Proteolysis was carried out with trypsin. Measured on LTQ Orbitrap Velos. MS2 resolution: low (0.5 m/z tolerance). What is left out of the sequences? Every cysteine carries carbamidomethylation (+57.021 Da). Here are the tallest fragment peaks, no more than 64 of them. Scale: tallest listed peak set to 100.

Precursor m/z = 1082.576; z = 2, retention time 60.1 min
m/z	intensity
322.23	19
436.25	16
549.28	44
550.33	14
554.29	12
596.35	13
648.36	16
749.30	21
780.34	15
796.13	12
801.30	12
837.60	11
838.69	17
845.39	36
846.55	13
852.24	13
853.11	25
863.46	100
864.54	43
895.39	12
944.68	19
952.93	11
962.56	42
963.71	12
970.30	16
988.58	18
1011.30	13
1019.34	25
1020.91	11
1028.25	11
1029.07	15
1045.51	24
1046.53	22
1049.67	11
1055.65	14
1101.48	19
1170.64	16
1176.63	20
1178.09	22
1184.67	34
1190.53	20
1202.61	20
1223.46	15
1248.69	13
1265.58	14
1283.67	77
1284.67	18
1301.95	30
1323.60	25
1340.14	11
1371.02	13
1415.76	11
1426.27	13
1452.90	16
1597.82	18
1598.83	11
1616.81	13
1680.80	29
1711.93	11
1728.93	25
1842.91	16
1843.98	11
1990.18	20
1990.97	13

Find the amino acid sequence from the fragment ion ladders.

Precursor record: m/z 1082.576 | charge 2+ | neutral mass 2163.137 Da.

Stepping through the y ions from the C-terminus, beginning from water plus a proton (19.018):
y2 322.23: +303.21 = a gap (could be F + R, or M(+15.99) + R, in either order)
y3 436.25: +114.02 = N
y4 549.28: +113.03 = L/I
y5 648.36: +99.08 = V
y6 749.30: +100.94 = T
y7 863.46: +114.16 = N
y8 962.56: +99.10 = V
y10 1176.63: +214.07 = a gap (could be D + V, or L/I + T, in either order)
y11 1323.60: +146.97 = perhaps F, or M(+15.99)
y12 1452.90: +129.30 = E
y14 1680.80: +227.90 = a gap (could be D + L/I, or E + V, or M + P, or N + N, in either order)
Step from the final y ion to the whole peptide (MH+): 483.34 = a stretch that the mass alone does not identify

b fragments, read from the N-terminus, starting with one proton (1.007):
b ion 988.58: +987.57 = a stretch that the mass alone does not identify
b ion 1101.48: +112.90 = L/I
b ion 1202.61: +101.13 = T
b ion 1301.95: +99.34 = V
b ion 1415.76: +113.81 = N
b ion 1728.93: +313.17 = a stretch that the mass alone does not identify
b ion 1842.91: +113.98 = N
b ion 1990.18: +147.27 = F
Going from the last b ion to the whole peptide (MH+ minus water): 155.95 = R

Reading, N- to C-terminus: (483.34 Da)(227.90 Da)E(146.97 Da)LTVNTVLNFR (unresolved stretches are given as masses). Any L could be I.

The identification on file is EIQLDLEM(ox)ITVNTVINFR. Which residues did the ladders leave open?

EIQL accounts for the 483.34 gap (calc. 483.269).
DL accounts for the 227.90 gap (calc. 228.111).
M(ox) accounts for the 146.97 gap (calc. 147.035).
Total: 2163.125 Da calculated, 2163.137 Da from the precursor.

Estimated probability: 0.99
What each peak is: 322.23 -> y2 | 436.25 -> y3 | 549.28 -> y4 | 648.36 -> y5 | 749.30 -> y6 | 863.46 -> y7 | 962.56 -> y8 | 1176.63 -> y10 | 1323.60 -> y11 | 1452.90 -> y12 | 1680.80 -> y14 | 988.58 -> b8 | 1101.48 -> b9 | 1202.61 -> b10 | 1301.95 -> b11 | 1415.76 -> b12 | 1728.93 -> b15 | 1842.91 -> b16 | 1990.18 -> b17 | 845.39 -> y7-H2O | 1045.51 -> y9-H2O | 970.30 -> b8-H2O | 1184.67 -> b10-H2O | 1283.67 -> b11-H2O | 1597.82 -> b14-H2O | 1711.93 -> b15-NH3 | 550.33 -> y4 isotope | 846.55 -> y7-H2O isotope | 864.54 -> y7 isotope | 963.71 -> y8 isotope | 1843.98 -> b16 isotope